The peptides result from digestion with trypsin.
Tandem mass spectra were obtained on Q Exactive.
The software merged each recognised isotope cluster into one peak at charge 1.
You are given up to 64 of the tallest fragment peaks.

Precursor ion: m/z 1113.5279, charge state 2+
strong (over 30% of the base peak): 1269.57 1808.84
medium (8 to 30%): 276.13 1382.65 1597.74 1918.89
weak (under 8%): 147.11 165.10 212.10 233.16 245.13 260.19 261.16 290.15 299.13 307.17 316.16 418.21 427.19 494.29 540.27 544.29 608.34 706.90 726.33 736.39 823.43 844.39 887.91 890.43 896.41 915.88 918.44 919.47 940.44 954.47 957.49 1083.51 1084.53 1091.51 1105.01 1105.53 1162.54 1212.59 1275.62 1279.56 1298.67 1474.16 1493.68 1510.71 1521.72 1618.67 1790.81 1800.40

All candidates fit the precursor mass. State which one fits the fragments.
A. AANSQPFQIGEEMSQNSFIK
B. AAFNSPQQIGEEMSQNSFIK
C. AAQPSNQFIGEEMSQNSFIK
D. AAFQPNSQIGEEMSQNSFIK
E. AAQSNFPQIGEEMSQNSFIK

Selected: D, AAFQPNSQIGEEMSQNSFIK.

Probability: 99%
Peak assignments: y1 = 147.11, int PN = 212.10, int FI-CO = 233.16, y2 = 260.19, int FI = 261.16, int FQ = 276.13, b3 = 290.15, int PNS = 299.13, b4 = 418.21, int QPNS = 427.19, y4 = 494.29, int PNSQI = 540.27, y5 = 608.34, y6 = 736.39, y7 = 823.43, b8 = 844.39, y16-NH3++ = 896.41, b9-NH3 = 940.44, y8 = 954.47, b9 = 957.49, y9 = 1083.51, prec-NH3++ = 1105.01, y11 = 1269.57, y12 = 1382.65, y13-NH3 = 1493.68, y13 = 1510.71, y14 = 1597.74, y16-H2O = 1790.81, y16 = 1808.84, y17-H2O = 1918.89